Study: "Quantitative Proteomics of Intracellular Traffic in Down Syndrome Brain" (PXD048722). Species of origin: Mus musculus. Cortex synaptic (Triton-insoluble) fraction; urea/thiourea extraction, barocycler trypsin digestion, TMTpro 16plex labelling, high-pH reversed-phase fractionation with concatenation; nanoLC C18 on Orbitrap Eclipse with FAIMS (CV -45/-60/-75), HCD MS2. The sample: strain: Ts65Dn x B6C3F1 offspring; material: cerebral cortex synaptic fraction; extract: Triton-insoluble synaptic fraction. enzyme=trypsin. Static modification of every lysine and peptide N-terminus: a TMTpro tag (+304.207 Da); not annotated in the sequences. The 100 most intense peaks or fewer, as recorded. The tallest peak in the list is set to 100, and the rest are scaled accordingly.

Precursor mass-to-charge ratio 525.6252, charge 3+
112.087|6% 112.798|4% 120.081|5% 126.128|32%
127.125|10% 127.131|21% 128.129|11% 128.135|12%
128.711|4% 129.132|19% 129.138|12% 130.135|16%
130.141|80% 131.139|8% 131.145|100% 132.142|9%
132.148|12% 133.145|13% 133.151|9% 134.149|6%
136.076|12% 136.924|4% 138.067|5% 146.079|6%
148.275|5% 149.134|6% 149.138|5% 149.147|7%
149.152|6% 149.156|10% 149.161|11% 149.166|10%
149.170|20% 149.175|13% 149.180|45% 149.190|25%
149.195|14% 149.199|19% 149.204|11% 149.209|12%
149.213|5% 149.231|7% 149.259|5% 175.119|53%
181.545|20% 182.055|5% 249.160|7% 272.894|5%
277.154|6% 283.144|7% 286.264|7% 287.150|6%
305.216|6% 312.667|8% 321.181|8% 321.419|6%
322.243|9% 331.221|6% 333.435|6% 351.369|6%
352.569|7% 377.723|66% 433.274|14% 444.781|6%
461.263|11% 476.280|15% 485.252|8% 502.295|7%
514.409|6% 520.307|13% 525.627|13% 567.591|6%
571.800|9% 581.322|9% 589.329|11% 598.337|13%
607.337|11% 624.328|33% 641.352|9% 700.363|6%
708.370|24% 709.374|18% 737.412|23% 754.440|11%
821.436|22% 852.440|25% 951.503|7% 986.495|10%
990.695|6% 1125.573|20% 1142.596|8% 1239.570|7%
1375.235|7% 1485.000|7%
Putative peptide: QSSVDIYFRR
Assignment confidence: 0.99
Formula: C64[13C]7H112N18[15N]2O20; Calculated mass: 1573.8537 Da; Explained intensity: 62%; Bonds covered: 7 of 9; Protein: Glutamate receptor ionotropic, NMDA 1 (Grin1, P35438); Position in protein: 686-695; Residues the ladder does not order: V4-D5, Y7-F8
Peak assignments: 112.087 -> imm(R-NH3), 120.081 -> imm(F), 126.128 -> reporter ion, 127.125 -> reporter ion, 127.131 -> reporter ion, 128.129 -> reporter ion, 128.135 -> reporter ion, 129.132 -> reporter ion, 129.138 -> reporter ion, 130.135 -> reporter ion, 130.141 -> reporter ion, 131.139 -> reporter ion, 131.145 -> reporter ion, 132.142 -> reporter ion, 132.148 -> reporter ion, 133.145 -> reporter ion, 133.151 -> reporter ion, 134.149 -> reporter ion, 136.076 -> imm(Y), 175.119 -> y1, 249.160 -> internal IY-CO, 277.154 -> internal IY, 305.216 -> cleaved tag, 312.667 -> y4-NH3++, 321.181 -> y4++, 331.221 -> y2, 377.723 -> y5++, 433.274 -> b1, 461.263 -> y3-NH3, 502.295 -> b2-H2O, 520.307 -> b2, 525.627 -> parent+++, 571.800 -> y9++, 589.329 -> b3-H2O, 607.337 -> b3, 624.328 -> y4-NH3, 641.352 -> y4, 737.412 -> y5-NH3, 754.440 -> y5, 821.436 -> b5, 852.440 -> y6-NH3, 951.503 -> y7-NH3, 1125.573 -> y9-NH3, 1142.596 -> y9